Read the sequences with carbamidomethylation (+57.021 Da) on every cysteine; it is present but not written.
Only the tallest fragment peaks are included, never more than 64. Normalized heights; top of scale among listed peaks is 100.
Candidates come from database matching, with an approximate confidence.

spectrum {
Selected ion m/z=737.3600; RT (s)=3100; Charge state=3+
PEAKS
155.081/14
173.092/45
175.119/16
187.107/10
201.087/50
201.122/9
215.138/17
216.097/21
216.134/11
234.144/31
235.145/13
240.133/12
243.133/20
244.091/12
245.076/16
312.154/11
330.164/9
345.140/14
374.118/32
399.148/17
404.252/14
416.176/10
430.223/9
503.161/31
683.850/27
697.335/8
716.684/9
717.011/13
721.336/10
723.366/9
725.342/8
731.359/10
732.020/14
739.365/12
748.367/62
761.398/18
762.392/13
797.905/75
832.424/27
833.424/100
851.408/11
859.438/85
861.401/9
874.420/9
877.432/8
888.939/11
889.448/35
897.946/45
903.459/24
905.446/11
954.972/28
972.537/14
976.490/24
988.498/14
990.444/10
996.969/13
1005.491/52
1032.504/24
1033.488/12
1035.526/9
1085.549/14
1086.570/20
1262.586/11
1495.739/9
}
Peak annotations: 234.144: y2 +SK; 404.252: y4 +GL; 683.850: y12^2; 1495.739: y13 +E; 748.367: y13^2; 797.905: y14^2 +V; 833.424: y15^2 +A; 897.946: y16^2 +E; 954.972: y17^2 +N; 1005.491: y18^2 +T; 201.087: b2 +AE; 416.176: b4 +TN; 216.134: y2-18; 739.365: y13-18^2; 888.939: y16-18^2; 996.969: y18-17^2; 399.148: b4-17; 173.092: a2; 731.359: precursor-18^3; 201.122: internal-LS; 215.138: internal-TL; 216.097: internal-TN; 243.133: internal-LE; 244.091: internal-NE; 345.140: internal-ETN
Suggested sequence: AETNEAVEYNGERTLEGLSK (strong)
Modified residues: none; Elemental formula: C92H148N26O37; Calculated mass: 2209.0499 Da; Bonds covered: 9 of 19; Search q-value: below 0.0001; Measured neutral mass: 2209.058 Da; Residues the ladder does not order: A1-E2, Y9-E16, G17-L18, S19-K20

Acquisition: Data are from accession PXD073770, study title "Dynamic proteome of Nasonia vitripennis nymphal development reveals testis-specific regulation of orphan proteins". Species: Nasonia vitripennis. The digesting enzyme was trypsin. Run on Q Exactive HF.